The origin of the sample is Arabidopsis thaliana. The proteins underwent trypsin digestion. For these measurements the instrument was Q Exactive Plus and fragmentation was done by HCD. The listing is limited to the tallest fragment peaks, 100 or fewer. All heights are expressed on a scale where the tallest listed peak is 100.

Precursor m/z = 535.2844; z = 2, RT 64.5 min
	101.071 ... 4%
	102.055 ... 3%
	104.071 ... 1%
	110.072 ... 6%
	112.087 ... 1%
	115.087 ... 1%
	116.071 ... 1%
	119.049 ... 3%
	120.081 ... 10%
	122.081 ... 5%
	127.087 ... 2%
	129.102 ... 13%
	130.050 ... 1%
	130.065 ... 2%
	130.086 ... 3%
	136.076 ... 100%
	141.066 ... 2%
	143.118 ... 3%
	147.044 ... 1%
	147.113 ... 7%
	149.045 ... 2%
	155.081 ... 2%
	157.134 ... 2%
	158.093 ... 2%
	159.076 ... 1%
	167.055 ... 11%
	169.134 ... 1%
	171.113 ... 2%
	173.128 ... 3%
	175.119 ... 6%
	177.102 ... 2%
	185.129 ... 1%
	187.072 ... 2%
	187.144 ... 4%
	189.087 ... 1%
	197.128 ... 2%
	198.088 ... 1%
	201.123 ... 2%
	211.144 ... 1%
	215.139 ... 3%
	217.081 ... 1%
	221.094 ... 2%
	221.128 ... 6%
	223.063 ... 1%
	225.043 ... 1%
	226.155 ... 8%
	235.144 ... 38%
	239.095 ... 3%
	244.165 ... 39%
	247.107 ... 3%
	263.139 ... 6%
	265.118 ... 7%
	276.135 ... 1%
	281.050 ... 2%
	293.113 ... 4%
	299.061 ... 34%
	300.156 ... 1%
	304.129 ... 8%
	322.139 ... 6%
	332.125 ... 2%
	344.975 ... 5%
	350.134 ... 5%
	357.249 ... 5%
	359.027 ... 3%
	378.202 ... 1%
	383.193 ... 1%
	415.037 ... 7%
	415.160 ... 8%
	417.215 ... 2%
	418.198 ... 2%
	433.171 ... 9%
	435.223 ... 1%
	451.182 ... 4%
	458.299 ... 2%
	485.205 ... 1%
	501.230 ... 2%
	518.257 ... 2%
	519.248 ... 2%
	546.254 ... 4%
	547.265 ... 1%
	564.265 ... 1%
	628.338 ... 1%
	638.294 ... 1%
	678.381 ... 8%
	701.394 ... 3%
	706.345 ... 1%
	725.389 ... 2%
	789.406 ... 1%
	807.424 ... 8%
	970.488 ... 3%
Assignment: VYEGYTLPK
Match probability: 99%
Modified residues: none
Calculated monoisotopic mass: 1068.5492 Da
Intensity explained: 61%
Bond coverage: 7 of 8
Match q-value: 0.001
Stretches of unproven order: G4-Y5
Explained peaks: [(102.055, "immonium E"), (129.102, "y1-H2O"), (130.086, "y1-NH3"), (136.076, "immonium Y"), (147.113, "y1"), (159.076, "internal EG-CO"), (187.072, "internal EG"), (187.144, "internal TL-CO"), (197.128, "internal TL-H2O"), (211.144, "internal LP"), (215.139, "internal TL"), (226.155, "y2-H2O"), (235.144, "a2"), (244.165, "y2"), (247.107, "internal YT-H2O"), (263.139, "b2"), (265.118, "internal YT"), (293.113, "internal YE"), (304.129, "internal GYT-H2O"), (322.139, "internal GYT"), (332.125, "internal YEG-H2O"), (350.134, "internal YEG"), (357.249, "y3"), (378.202, "internal YTL"), (435.223, "internal GYTL"), (451.182, "internal EGYT"), (458.299, "y4"), (678.381, "y6"), (789.406, "y7-H2O"), (807.424, "y7"), (970.488, "y8")]